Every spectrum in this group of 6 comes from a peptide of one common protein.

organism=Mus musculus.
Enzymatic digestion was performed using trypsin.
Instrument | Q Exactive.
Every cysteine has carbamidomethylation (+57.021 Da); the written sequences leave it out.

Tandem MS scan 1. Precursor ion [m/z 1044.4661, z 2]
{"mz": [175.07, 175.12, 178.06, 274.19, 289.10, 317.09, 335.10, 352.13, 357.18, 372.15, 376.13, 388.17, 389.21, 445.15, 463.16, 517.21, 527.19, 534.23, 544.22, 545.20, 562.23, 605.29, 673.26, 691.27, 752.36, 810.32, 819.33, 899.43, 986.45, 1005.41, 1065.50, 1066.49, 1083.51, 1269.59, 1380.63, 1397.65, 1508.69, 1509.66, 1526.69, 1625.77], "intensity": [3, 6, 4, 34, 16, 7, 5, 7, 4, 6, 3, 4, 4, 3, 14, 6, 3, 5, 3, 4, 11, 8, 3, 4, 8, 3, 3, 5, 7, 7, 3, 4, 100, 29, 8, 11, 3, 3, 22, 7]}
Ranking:
#1 SSCQVEQWPSFFSEDVR [firm]
Interpreted peaks: 175.12 y1 | 274.19 y2 | 389.21 y3 | 605.29 y5 | 752.36 y6 | 899.43 y7 | 986.45 y8 | 1083.51 y9 | 1269.59 y10 | 1397.65 y11 | 1526.69 y12 | 1625.77 y13 | 175.07 b2 | 335.10 b3 | 463.16 b4 | 562.23 b5 | 691.27 b6 | 819.33 b7 | 1005.41 b8 | 1065.50 y9-18 | 1066.49 y9-17 | 1380.63 y11-17 | 1508.69 y12-18 | 1509.66 y12-17 | 317.09 b3-18 | 445.15 b4-18 | 544.22 b5-18 | 545.20 b5-17 | 673.26 b6-18 | 534.23 a5 | 289.10 int. CQ | 357.18 int. QVE | 376.13 int. SCQ | 388.17 int. CQV | 517.21 int. CQVE

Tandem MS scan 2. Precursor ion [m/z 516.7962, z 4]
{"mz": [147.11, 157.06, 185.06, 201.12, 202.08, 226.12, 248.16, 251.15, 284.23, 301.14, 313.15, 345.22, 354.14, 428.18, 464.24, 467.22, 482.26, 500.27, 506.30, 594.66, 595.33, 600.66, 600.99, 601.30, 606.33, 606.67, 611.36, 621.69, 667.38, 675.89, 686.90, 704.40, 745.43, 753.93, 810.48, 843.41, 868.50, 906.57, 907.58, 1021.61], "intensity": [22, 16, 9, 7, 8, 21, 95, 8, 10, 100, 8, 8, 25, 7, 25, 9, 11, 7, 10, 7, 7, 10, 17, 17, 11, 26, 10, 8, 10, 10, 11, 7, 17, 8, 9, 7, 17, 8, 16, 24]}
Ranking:
#1 SNKDLVVRVPLEIHTDTK [firm]
Interpreted peaks: 147.11 y1 | 248.16 y2 | 464.24 y4 | 601.30 y5 | 843.41 y7 | 704.40 y12(2+) | 753.93 y13(2+) | 810.48 y14(2+) | 621.69 y16(3+) | 202.08 b2 | 506.30 b9(2+) | 611.36 b11(2+) | 675.89 b12(2+) | 606.33 b16(3+) | 745.43 y13-17(2+) | 185.06 b2-17 | 313.15 b3-17 | 428.18 b4-17 | 667.38 b12-17(2+) | 251.15 int. IH | 354.14 int. HTD | 467.22 int. IHTD

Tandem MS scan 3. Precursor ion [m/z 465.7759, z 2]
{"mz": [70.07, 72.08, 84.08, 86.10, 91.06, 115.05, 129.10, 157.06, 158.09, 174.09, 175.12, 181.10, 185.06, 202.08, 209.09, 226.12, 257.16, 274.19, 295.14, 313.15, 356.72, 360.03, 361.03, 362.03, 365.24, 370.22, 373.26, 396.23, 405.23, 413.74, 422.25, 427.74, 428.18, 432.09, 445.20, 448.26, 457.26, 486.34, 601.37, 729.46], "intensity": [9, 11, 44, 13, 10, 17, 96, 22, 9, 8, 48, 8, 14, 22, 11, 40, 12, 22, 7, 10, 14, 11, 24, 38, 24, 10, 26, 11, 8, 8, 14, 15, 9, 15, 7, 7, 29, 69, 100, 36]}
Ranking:
#1 SNKDLVVR [firm]
Interpreted peaks: 175.12 y1 | 274.19 y2 | 373.26 y3 | 486.34 y4 | 601.37 y5 | 729.46 y6 | 365.24 y6(2+) | 422.25 y7(2+) | 202.08 b2 | 445.20 b4 | 158.09 y1-17 | 257.16 y2-17 | 356.72 y6-17(2+) | 413.74 y7-17(2+) | 185.06 b2-17 | 313.15 b3-17 | 428.18 b4-17 | 174.09 a2 | 457.26 p-17(2+) | 72.08 imm. V | 84.08 imm. K-17 | 86.10 imm. L/I

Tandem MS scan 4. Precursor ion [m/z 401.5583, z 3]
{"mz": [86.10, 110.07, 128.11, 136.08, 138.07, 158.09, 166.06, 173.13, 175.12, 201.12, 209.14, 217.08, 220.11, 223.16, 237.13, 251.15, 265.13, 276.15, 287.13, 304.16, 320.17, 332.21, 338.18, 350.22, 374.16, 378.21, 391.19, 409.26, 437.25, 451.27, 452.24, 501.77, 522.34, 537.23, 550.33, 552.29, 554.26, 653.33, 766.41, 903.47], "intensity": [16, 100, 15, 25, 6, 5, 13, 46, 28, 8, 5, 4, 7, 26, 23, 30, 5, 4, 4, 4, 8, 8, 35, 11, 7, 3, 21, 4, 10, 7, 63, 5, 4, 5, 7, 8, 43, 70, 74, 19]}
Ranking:
#1 VTVHLVYSER [firm]
Interpreted peaks: 175.12 y1 | 304.16 y2 | 391.19 y3 | 554.26 y4 | 653.33 y5 | 766.41 y6 | 903.47 y7 | 452.24 y7(2+) | 501.77 y8(2+) | 552.29 y9(2+) | 201.12 b2 | 437.25 b4 | 550.33 b5 | 158.09 y1-17 | 287.13 y2-17 | 374.16 y3-17 | 537.23 y4-17 | 173.13 a2 | 409.26 a4 | 522.34 a5 | 209.14 int. VH-28 | 217.08 int. SE | 223.16 int. HL-28 | 237.13 int. VH | 251.15 int. HL | 320.17 int. TVH-18 | 338.18 int. TVH | 350.22 int. VHL | 451.27 int. TVHL | 86.10 imm. L/I | 110.07 imm. H | 136.08 imm. Y

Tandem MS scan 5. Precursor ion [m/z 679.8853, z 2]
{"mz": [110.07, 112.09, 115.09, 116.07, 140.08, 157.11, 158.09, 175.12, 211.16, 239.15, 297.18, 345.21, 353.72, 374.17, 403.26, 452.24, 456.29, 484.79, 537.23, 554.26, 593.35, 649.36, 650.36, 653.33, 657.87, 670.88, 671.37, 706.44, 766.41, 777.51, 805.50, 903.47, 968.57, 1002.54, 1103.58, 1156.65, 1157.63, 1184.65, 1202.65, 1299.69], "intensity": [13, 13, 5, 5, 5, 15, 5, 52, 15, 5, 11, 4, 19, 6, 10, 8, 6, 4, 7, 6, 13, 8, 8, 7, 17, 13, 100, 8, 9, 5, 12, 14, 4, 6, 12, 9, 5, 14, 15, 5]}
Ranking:
#1 RVTVHLVYSER [firm]
Interpreted peaks: 175.12 y1 | 554.26 y4 | 653.33 y5 | 766.41 y6 | 903.47 y7 | 452.24 y7(2+) | 1002.54 y8 | 1103.58 y9 | 1202.65 y10 | 456.29 b4 | 593.35 b5 | 297.18 b5(2+) | 706.44 b6 | 353.72 b6(2+) | 805.50 b7 | 403.26 b7(2+) | 968.57 b8 | 484.79 b8(2+) | 1184.65 b10 | 157.11 y1-18 | 158.09 y1-17 | 374.17 y3-17 | 537.23 y4-17 | 239.15 b2-17 | 345.21 b6-17(2+) | 777.51 a7 | 1156.65 a10 | 670.88 p-18(2+) | 671.37 p-17(2+) | 110.07 imm. H | 112.09 imm. R-17

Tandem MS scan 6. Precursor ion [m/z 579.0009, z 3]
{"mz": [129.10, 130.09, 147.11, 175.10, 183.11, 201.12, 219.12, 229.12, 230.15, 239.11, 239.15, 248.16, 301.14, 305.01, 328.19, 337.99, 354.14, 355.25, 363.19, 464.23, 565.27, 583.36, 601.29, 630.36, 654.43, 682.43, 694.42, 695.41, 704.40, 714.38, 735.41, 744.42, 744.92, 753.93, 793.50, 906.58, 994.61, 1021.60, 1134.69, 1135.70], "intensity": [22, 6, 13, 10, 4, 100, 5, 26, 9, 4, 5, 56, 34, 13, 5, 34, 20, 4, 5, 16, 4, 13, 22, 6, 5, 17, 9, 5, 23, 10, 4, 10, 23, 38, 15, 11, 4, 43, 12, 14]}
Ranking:
#1 DLVVRVPLEIHTDTK [firm]
Interpreted peaks: 147.11 y1 | 248.16 y2 | 363.19 y3 | 464.23 y4 | 601.29 y5 | 714.38 y6 | 704.40 y12(2+) | 753.93 y13(2+) | 229.12 b2 | 328.19 b3 | 583.36 b5 | 682.43 b6 | 1021.60 b9 | 1134.69 b10 | 744.42 b13(2+) | 129.10 y1-18 | 130.09 y1-17 | 230.15 y2-18 | 744.92 y13-18(2+) | 735.41 b13-18(2+) | 201.12 a2 | 654.43 a6 | 239.11 int. HT | 354.14 int. HTD | 355.25 int. VVR | 1135.70 b10+i

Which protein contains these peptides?
Uncharacterized protein C17orf78 homolog (Gm11437, Q5QR91).

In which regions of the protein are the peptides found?
SSCQVEQWPSFFSEDVR (24-40), SNKDLVVR (41-48), SNKDLVVRVPLEIHTDTK (41-58), DLVVRVPLEIHTDTK (44-58), RVTVHLVYSER (79-89), VTVHLVYSER (80-89).

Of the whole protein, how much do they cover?
46 out of 290 residues (16%).